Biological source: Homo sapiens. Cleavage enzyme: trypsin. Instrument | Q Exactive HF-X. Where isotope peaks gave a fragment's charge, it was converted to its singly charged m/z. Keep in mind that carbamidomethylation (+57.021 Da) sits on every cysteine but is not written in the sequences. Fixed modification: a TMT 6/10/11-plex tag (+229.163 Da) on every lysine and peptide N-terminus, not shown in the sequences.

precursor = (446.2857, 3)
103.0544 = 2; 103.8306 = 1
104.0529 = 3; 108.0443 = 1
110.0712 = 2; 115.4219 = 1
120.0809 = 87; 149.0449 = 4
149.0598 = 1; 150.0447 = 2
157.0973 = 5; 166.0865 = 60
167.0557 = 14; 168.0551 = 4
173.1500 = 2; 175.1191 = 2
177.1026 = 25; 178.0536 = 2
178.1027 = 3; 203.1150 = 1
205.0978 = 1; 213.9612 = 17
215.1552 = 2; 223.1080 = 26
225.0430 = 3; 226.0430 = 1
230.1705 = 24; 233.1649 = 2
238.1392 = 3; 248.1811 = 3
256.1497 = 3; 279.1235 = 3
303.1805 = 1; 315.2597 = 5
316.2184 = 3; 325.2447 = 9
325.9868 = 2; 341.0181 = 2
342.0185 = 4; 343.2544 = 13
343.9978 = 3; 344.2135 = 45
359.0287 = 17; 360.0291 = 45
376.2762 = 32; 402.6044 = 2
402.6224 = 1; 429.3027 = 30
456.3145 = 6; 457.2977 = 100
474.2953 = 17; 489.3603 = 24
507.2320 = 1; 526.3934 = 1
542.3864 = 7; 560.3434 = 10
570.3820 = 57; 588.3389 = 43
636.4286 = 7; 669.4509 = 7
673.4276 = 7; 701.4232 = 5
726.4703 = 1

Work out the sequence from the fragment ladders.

Neutral precursor mass: 1335.835 Da, from m/z 446.2857 at charge 3+.

y ions, from the C-terminus, starting at water plus a proton (19.018):
y1 376.2762: +357.2584 = K(+229.16)
y2 489.3603: +113.0841 = L/I
y3 636.4286: +147.0683 = F
Delta mass, final y ion to intact peptide (MH+): 700.41 = a gap, left open

b series, N-terminal residue first, counted from a proton (1.007):
b1 343.2544: +342.2471 = L/I with the terminal +229.16
b2 474.2953: +131.0409 = M
b3 588.3389: +114.0436 = N
b4 701.4232: +113.0843 = L/I
Subtracting water and the last b ion from MH+: 617.41 = a gap, left open

Result: LMNIFLK, 1335.835 Da (calculated). Telling L from I takes more than these masses.

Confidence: 0.98
Fragment matches:
120.0809	F immonium
588.3389	b3
376.2762	y1
489.3603	y2
230.1705	intact tag
474.2953	b2
343.2544	b1
560.3434	a3
636.4286	y3
673.4276	a4
315.2597	a1
701.4232	b4
104.0529	M immonium